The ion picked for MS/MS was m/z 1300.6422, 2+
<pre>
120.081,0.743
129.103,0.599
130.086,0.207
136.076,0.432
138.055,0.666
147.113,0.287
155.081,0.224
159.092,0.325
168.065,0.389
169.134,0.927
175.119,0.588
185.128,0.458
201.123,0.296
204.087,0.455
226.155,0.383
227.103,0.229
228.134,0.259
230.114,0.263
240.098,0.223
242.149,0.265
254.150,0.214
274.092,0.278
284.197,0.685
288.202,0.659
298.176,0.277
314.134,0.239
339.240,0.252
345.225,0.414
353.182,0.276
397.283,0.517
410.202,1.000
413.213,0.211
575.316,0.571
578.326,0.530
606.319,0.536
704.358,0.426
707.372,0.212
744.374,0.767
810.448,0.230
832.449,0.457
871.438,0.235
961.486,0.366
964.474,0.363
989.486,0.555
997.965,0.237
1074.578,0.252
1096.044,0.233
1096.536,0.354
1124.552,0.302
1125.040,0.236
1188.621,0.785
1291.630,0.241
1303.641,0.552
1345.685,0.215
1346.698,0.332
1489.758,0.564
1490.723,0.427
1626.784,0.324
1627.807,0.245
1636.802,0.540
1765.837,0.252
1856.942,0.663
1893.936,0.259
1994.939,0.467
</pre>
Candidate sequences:
1) E(-18.01)QLGPVTQEFWDNLEKETEGLR (0.85)
Modified residues: dehydration on E1; Molecular formula: C115H174N30O39; Theoretical neutral mass: 2599.2554 Da; Precursor error: +5.5 ppm; Order not shown by the fragments: E1-Q2, P5-V6, F10-W11, T18-E19
Fragment assignments:
y1: 175.119
y2: 288.202
y3: 345.225
y5: 575.316
y6: 704.358
y7: 832.449
y8: 961.486
y9: 1074.578
y10: 1188.621
y11: 1303.641
y13: 1636.802
y14: 1765.837
y16: 1994.939
y16^2: 997.965
y18^2: 1096.044
y19^2: 1124.552
b2: 240.098
b3: 353.182
b4: 410.202
b6: 606.319
b7: 707.372
b9: 964.474
a6: 578.326
precursor-18^2: 1291.630
internal GP: 155.081
internal VT: 201.123
internal NL: 228.134
internal TQ: 230.114
internal QL: 242.149
internal GPV: 254.150
internal PVT: 298.176
F immonium: 120.081
W immonium: 159.092
y18^2 13C: 1096.536

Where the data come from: Sample from Homo sapiens. Protease: trypsin. Fragmentation was carried out by HCD, with Q Exactive HF as the instrument.